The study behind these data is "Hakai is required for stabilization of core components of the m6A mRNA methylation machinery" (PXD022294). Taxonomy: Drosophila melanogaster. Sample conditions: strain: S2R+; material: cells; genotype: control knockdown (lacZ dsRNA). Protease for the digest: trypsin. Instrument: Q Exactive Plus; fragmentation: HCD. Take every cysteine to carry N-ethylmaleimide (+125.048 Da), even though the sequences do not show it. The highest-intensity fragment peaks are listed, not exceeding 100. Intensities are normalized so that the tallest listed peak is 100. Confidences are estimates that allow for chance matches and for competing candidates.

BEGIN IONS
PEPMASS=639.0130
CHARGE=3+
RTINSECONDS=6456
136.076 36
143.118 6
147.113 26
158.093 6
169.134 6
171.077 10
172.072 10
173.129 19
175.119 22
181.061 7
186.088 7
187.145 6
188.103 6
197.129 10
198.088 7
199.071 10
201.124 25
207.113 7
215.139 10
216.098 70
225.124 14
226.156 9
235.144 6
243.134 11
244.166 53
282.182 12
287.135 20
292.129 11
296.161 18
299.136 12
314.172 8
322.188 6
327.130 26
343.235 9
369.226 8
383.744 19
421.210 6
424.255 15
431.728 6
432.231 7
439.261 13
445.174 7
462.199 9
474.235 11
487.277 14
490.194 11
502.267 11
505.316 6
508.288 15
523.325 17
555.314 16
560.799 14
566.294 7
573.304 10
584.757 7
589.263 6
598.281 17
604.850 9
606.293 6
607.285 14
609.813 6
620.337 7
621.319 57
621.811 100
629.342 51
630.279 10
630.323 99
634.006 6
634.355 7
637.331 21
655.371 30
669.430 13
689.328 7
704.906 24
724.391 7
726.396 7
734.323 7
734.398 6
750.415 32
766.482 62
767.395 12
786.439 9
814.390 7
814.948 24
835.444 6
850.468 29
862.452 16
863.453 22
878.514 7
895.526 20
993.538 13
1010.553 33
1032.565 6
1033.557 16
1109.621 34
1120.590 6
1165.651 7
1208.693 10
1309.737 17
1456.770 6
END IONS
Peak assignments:
ion	m/z
b2	216.098
y7	766.482
y2	244.166
immonium Y	136.076
y10	1109.621
y9	1010.553
y12 2+	655.371
y16 2+	850.468
y1	147.113
b4-NH3	327.130
internal-VT	201.124
y13 2+	704.906
y15 2+	814.948
y8	895.526
b3	287.135
internal-VT-CO	173.129
y7 2+	383.744
internal-PPT	296.161
y12	1309.737
internal-PPTKV	523.325
y10 2+	555.314
internal-PPTK	424.255
y8-H2O 2+	439.261
y6	669.430
b5-NH3	490.194
internal-AGY	292.129
b2-NH3	199.071
y11	1208.693
internal-VP	197.129
y14 2+	786.439
y2-H2O	226.156
y3	343.235
y11 2+	604.850
internal-VVD	314.172
b7-H2O	689.328
b2-H2O	198.088
internal-NA	186.088
b6	606.293
internal-VP-CO	169.134
a2	188.103
internal-GYVT	421.210
internal-NA-CO	158.093
b6-NH3	589.263
Shortlist:
* TNAGYVTVVDEPPTKVPK | 99%
Calculated mass: 1914.0098 Da
Precursor error: +3.8 ppm
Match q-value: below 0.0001
From protein: Protein slender lobes (sle, Q8INM3)
Protein positions: 1326-1343